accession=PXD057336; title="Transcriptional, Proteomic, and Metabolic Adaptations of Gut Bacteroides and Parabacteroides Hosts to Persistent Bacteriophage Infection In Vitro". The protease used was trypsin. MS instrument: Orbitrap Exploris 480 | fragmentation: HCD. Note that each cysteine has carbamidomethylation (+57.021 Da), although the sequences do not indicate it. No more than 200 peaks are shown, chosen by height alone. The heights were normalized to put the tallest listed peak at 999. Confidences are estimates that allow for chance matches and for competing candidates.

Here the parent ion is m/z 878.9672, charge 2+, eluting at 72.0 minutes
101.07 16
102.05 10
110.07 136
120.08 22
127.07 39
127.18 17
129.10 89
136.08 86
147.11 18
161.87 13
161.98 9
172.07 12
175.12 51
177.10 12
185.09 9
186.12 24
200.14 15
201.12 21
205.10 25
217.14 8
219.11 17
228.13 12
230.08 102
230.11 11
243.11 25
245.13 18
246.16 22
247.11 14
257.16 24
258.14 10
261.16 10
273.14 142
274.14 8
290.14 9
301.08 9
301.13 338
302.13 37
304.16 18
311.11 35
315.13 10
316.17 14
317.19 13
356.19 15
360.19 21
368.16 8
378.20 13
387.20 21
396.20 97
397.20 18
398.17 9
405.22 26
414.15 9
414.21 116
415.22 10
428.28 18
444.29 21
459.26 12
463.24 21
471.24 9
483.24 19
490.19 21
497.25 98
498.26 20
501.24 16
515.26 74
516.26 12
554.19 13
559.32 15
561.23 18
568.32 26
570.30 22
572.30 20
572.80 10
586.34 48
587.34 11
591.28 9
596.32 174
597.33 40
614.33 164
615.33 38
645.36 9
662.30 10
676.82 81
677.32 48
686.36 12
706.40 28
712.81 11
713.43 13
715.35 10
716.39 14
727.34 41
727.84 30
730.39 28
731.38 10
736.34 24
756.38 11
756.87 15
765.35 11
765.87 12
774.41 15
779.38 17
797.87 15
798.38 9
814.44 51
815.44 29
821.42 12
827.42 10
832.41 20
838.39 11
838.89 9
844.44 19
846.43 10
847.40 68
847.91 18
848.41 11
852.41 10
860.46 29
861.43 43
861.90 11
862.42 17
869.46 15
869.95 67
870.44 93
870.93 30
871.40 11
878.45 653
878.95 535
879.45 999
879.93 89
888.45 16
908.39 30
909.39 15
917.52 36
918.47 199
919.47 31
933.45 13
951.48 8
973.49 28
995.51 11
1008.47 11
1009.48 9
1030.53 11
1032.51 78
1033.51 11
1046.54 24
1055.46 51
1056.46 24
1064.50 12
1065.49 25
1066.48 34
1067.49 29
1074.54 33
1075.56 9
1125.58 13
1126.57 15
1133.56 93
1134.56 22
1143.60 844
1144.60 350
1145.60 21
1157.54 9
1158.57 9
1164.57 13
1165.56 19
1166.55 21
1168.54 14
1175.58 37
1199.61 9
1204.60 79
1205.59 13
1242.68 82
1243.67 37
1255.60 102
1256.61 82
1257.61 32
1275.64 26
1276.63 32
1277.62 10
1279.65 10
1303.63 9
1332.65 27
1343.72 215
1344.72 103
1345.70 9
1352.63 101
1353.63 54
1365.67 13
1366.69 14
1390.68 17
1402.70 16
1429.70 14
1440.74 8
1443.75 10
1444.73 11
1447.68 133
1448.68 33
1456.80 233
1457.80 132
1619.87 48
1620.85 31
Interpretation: HYITVPEGSTILEAAR [99%]
Modifications: none | Theoretical neutral mass: 1755.9155 Da | Precursor mass error: +2.4 ppm | Share of listed intensity explained: 38% | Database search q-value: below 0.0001 | Order not fixed by the main ion series: P6-E7, G8-I11, L12-E13
Fragment annotation: 1143.60: y11+, 1144.60: y11+ iso1, 301.13: b2+, 1456.80: y14+, 1343.72: y13+, 596.32: b5-H2O+, 614.33: b5+, 273.14: a2+, 110.07: imm H, 1457.80: y14+ iso1, 414.21: b3+, 1344.72: y13+ iso1, 497.25: b4-H2O+, 396.20: b3-H2O+, 136.08: imm Y, 1242.68: y12+, 515.26: b4+, 175.12: y1+, 586.34: a5+, 1619.87: y15+, 597.33: b5-H2O+ iso1, 615.33: b5+ iso1, 302.13: b2+ iso1, 1243.67: y12+ iso1, 246.16: y2+, 1145.60: y11+ iso2, 201.12: internal TV, 498.26: b4-H2O+ iso1, 397.20: b3-H2O+ iso1, 1126.57: y11-NH3+, 559.32: y5+, 317.19: y3+, 516.26: b4+ iso1, 459.26: y9++, 587.34: a5+ iso1, 415.22: b3+ iso1, 274.14: a2+ iso1, 1440.74: b13+
Looks chimeric with: FGVTPSIFGDASDCRK [z=2] - 147.11: y1+, 205.10: b2+, 304.16: b3+, 405.22: b4+, 463.24: y3+, 736.34: y6+, 908.39: y8+, 1055.46: y9+, 1168.54: y10+, 1352.63: y12+